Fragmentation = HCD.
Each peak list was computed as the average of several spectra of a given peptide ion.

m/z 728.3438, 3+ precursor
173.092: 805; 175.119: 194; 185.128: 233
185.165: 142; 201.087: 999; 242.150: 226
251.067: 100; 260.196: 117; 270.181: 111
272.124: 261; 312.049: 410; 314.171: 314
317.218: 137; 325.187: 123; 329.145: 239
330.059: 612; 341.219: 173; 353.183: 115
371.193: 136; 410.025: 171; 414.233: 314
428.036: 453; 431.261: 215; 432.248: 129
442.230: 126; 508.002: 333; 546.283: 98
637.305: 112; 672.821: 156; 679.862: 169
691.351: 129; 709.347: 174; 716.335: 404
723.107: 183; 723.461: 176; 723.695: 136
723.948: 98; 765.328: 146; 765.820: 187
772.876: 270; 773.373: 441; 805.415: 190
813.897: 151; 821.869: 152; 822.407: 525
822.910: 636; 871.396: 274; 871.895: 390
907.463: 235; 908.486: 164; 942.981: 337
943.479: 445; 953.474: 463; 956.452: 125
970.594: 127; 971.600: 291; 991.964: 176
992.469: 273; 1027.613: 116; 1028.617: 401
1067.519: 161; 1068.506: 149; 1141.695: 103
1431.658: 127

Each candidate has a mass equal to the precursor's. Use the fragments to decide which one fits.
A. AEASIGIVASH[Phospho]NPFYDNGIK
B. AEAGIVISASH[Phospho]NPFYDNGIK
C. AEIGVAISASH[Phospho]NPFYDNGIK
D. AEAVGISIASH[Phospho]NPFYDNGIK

B = AEAGIVISASH[Phospho]NPFYDNGIK. Matched b and y ions per candidate: 11 for A, 16 for B, 13 for C and 13 for D.

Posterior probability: 0.99
Identified fragments:
ion	m/z
a2	173.092
b2	201.087
int(AGI)	242.150
y2	260.196
int(GIV)	270.181
b3	272.124
y3	317.218
b4	329.145
int(AGIV)	341.219
int(EAGI)	371.193
y4-NH3	414.233
y4	431.261
b5	442.230
y5	546.283
y6	709.347
y13^2+	765.328
y13^2+ isotope	765.820
y14^2+	821.869
y15^2+	871.396
y15^2+ isotope	871.895
y8	953.474
y17^2+	956.452
y18^2+	991.964
y18^2+ isotope	992.469
y9	1067.519
y9 isotope	1068.506